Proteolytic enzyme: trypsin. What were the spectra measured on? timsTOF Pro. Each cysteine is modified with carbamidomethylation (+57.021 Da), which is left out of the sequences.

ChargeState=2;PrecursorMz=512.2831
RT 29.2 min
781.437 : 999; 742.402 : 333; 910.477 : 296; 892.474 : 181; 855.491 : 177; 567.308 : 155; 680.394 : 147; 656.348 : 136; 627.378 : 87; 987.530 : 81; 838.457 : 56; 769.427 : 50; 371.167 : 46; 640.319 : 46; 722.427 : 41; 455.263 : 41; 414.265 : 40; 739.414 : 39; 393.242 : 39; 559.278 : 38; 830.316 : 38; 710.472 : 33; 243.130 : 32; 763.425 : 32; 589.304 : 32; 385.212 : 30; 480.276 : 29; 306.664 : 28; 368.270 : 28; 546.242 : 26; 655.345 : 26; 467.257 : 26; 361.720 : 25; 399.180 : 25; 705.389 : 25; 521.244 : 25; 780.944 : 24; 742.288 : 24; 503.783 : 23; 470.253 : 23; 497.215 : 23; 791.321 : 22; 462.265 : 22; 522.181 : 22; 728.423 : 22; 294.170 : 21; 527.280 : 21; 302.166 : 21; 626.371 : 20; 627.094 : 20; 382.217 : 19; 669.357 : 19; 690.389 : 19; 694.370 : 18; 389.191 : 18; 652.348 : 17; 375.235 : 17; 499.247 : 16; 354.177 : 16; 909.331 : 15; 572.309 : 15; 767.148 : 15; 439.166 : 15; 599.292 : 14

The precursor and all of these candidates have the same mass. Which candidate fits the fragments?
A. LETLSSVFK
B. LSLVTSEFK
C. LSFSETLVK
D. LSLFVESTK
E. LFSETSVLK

A. Matching the b and y ions to the spectrum gives 7 for A, 1 for B, 1 for C, 1 for D and 3 for E.

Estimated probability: 99%
Peak assignments: 781.437 y7, 910.477 y8, 892.474 y8-18, 567.308 y5, 680.394 y6, 393.242 y3, 243.130 b2, 763.425 y7-18, 480.276 y4, 462.265 y4-18, 302.166 internal TLS, 382.217 y7-18^2+, 375.235 y3-18